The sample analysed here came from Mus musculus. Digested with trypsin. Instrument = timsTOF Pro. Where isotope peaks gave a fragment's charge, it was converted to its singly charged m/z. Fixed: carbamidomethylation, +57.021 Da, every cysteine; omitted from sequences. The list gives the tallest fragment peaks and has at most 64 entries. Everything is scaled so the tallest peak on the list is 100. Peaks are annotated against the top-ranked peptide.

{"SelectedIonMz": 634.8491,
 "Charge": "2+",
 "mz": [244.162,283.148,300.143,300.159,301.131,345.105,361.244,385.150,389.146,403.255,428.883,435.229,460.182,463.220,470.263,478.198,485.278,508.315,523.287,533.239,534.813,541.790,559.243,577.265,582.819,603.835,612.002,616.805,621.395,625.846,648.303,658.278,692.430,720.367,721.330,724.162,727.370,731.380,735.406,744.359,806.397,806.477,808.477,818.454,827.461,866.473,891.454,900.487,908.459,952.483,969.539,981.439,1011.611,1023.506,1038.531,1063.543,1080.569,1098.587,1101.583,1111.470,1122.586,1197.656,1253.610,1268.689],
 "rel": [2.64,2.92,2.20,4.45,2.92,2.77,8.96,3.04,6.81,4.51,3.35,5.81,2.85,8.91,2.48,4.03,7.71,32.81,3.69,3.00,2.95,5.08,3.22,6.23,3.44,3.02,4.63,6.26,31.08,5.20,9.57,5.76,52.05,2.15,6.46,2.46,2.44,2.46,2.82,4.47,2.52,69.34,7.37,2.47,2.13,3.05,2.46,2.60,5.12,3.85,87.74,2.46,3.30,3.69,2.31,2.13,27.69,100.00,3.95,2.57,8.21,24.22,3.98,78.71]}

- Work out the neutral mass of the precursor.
  1267.684 Da, where the mass equals 2 times (m/z − 1.00728).

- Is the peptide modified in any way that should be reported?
  Yes, this peptide has hydroxyisobutyrylation on K9.

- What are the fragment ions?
  300.159 [b3], 361.244 [y2], 463.220 [b4], 478.198 [int EYNA], 485.278 [y7^2], 508.315 [y3], 559.243 [b5-H2O], 577.265 [b5], 621.395 [y4], 625.846 [precursor-H2O^2], 648.303 [b6], 692.430 [y5], 744.359 [b7-NH3], 806.477 [y6], 908.459 [b8], 969.539 [y7], 1080.569 [y8-H2O], 1098.587 [y8], 1122.586 [b9], 1197.656 [y9], 1268.689 [precursor]

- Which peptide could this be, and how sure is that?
  AVEYNALFK[hydroxyisobutyryl]K
Chance of being right: 85%
Close rivals: AVEYNALFKK[hydroxyisobutyryl] (confidence 5%)
Too few site-determining ions to place the modification firmly.

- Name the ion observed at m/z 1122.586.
  For m/z 1122.586, the assignment is b9: the first 9 residues (AVEYNALFK), charge 1+.